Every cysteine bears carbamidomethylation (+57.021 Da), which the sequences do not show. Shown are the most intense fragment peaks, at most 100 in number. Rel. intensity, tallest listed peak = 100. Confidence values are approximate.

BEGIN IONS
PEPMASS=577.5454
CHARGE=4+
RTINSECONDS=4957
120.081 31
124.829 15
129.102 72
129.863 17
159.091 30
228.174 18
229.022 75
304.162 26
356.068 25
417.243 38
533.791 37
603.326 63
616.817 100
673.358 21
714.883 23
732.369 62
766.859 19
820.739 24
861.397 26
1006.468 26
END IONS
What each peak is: 304.162: y2; 417.243: y3; 603.326: y4; 732.369: y5; 228.174: b2; 616.817: b10++; 673.358: b11++; 714.883: b12-H2O++; 120.081: F immonium; 159.091: W immonium
Interpretation: KVFEIRNTEDLTEEWLRE, high
Mods: none
Formula: C102H159N27O34
Monoisotopic mass: 2306.1543 Da
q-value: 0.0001
From protein: Glia maturation factor beta (GMFB, P60983)
Protein positions: 119-136
Protein's organism: Homo sapiens

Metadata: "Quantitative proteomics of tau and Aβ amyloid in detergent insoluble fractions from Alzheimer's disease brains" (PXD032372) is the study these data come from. This one is from Homo sapiens. Sample details: material: frontal cortex; clinical group: Alzheimer's disease. Digestion: Lys-N. Spectra were recorded on Orbitrap Eclipse using HCD fragmentation.